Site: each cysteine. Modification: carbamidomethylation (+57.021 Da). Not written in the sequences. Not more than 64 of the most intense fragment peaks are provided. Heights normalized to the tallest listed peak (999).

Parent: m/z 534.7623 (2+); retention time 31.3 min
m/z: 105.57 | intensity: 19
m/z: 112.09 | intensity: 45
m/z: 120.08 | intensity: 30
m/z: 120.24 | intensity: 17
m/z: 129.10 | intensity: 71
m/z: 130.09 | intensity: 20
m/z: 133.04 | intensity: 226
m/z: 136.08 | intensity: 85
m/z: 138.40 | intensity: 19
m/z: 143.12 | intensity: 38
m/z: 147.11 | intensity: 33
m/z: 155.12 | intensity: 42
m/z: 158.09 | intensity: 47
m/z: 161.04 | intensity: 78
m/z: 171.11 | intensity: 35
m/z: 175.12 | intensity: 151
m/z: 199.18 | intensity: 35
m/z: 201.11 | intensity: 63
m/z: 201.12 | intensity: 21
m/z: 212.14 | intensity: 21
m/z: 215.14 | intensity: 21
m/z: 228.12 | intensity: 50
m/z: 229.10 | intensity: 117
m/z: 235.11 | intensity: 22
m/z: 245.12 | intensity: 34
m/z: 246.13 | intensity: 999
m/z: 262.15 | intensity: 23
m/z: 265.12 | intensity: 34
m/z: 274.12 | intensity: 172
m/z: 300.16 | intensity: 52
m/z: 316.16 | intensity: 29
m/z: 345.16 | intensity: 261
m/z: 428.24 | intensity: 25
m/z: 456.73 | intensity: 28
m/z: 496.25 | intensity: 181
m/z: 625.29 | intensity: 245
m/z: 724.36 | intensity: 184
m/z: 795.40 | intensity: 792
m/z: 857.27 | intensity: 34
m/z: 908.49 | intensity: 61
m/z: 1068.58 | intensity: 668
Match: CLAVEYASR, 99%
Mods: only the fixed ones | Molecular formula: C45H73N13O15S | Calculated monoisotopic mass: 1067.5070 Da | Error: +2.9 ppm | Intensity explained: 72% | Protein: 3-oxoacyl-[acyl-carrier protein] reductase (fabG, S6A3A6) | Neutral mass: 1067.510 Da | Stretches of unproven order: Y6-A7
Assigned peaks: 175.12 y1+, 262.15 y2+, 496.25 y4+, 625.29 y5+, 724.36 y6+, 795.40 y7+, 908.49 y8+, 274.12 b2+, 345.16 b3+, 158.09 y1-NH3+, 245.12 y2-NH3+, 316.16 y3-NH3+, 133.04 a1+, 246.13 a2+, 143.12 internal AV-CO, 171.11 internal AV, 235.11 internal YA, 300.16 internal AVE, 112.09 immonium R-NH3, 136.08 immonium Y

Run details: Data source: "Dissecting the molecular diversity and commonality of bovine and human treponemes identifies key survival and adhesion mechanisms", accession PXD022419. Sample details: organism: Treponema pedis; material: cell pellet. Protease used: trypsin. MS instrument: Q Exactive.